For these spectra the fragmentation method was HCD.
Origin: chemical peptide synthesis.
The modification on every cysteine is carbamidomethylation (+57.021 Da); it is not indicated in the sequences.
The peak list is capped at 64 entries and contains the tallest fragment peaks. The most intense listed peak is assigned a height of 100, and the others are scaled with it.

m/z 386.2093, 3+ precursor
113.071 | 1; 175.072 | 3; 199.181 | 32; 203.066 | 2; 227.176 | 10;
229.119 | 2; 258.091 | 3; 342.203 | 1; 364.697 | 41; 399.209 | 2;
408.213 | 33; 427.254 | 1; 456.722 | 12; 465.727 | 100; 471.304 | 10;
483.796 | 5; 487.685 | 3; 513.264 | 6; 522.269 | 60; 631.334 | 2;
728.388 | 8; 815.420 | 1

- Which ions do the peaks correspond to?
    471.304 y4
  631.334 y5
  728.388 y6
  364.697 y6^2
  815.420 y7
  408.213 y7^2
  465.727 y8^2
  522.269 y9^2
  227.176 b2
  342.203 b3
  399.209 y7-H2O^2
  456.722 y8-H2O^2
  513.264 y9-H2O^2
  199.181 a2
  175.072 int DS-CO
  203.066 int DS
  229.119 int LD
  258.091 int PC

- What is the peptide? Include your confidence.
  ILDSPCPKAR (prob. 0.99)

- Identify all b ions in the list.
  b2 and b3.

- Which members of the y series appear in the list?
  y4, y5, y6, y7, y8 and y9.

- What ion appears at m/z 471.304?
  At m/z 471.304 the ion is y4, which denotes the last 4 residues (PKAR), charge 1+.